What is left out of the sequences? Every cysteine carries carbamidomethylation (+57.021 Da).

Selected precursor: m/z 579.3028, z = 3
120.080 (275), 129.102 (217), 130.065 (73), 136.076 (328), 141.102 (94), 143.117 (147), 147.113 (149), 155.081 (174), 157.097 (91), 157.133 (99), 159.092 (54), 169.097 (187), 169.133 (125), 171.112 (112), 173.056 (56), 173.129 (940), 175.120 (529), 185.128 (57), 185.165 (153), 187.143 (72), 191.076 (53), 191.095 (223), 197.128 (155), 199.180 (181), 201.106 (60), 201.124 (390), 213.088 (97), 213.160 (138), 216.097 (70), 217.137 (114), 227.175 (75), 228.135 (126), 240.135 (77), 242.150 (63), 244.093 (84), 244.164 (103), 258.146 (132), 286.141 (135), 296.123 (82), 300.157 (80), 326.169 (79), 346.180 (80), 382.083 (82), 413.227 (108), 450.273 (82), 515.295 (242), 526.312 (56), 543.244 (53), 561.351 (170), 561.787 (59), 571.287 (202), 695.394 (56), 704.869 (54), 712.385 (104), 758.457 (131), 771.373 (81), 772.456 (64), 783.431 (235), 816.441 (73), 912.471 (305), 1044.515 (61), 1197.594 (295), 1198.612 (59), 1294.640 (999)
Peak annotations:
  175.120 y1+
  413.227 y3+
  526.312 y4+
  712.385 y5+
  783.431 y6+
  912.471 y7+
  1197.594 y10+
  1294.640 y11+
  201.124 b2+
  258.146 b3+
  240.135 b3-H2O+
  173.129 a2+
  129.102 internal VG-CO
  155.081 internal PG
  157.097 internal VG
  157.133 internal AI-CO
  185.128 internal AI
  228.135 internal VGA
  242.150 internal GAI
  159.092 immonium W
Best candidate: TVGAIPGPMEAWLTHR (confidence 99%)
Modifications: none; Monoisotopic mass: 1734.8876 Da; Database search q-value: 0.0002; Protein match: Cystathionine gamma-synthase (metB2, A0ABY3Z475); Precursor neutral mass: 1734.887 Da; Residues whose order the peaks leave open: T1-V2, A4-I5, G7-M9, T14-H15

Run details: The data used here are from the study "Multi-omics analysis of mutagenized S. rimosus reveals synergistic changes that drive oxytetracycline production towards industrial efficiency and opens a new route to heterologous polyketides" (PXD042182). The sample analysed here came from Streptomyces rimosus subsp. rimosus. Conditions of this sample: material: cells. Protease: trypsin. The measurements were made on Q Exactive HF. Fragment m/z values are singly charged equivalents where a charge could be assigned, and as recorded otherwise.